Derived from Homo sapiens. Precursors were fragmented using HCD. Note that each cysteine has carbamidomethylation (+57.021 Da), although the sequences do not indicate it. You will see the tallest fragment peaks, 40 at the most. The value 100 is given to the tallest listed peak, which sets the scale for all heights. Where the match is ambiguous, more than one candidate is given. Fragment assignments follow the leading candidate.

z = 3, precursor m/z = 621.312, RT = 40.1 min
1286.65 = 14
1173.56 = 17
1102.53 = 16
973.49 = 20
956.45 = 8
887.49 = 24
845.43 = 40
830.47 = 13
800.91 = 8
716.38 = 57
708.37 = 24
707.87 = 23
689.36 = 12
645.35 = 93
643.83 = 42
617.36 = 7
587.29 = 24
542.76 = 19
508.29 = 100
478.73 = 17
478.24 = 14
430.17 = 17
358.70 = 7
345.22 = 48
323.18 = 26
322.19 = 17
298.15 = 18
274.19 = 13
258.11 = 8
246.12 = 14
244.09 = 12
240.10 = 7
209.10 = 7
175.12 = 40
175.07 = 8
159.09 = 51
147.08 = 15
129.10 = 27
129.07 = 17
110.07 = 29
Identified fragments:
y1 +R 175.12
y2 +V 274.19
y3 +A 345.22
y4 +Y 508.29
y5 +H 645.35
y5^2 323.18
y6 +A 716.38
y6^2 358.70
y7 +E 845.43
y8 +Q 973.49
y9 +E 1102.53
y10 +A 1173.56
y10^2 587.29
y11 +L 1286.65
y11^2 643.83
y12^2 +K 707.87
b5 689.36
y8-NH3 956.45
y8-H2O^2 478.24
y8-NH3^2 478.73
y9-H2O^2 542.76
b3-H2O 430.17
int(AH) 209.10
int(EQ-H2O) 240.10
int(EQ) 258.11
imm. H 110.07
y12^2 isotope 708.37
Candidates: {"[Carbamyl]-M[Oxidation]EKKLAEQEAHYAVR": "99%"}
PTMs: carbamylation on the N-terminus and oxidation on M1
Chemical formula: C79H128N24O26S
Backbone bonds with an ion: 12 of 14
Neutral mass: 1860.914 Da
Order taken from the database: M1-K3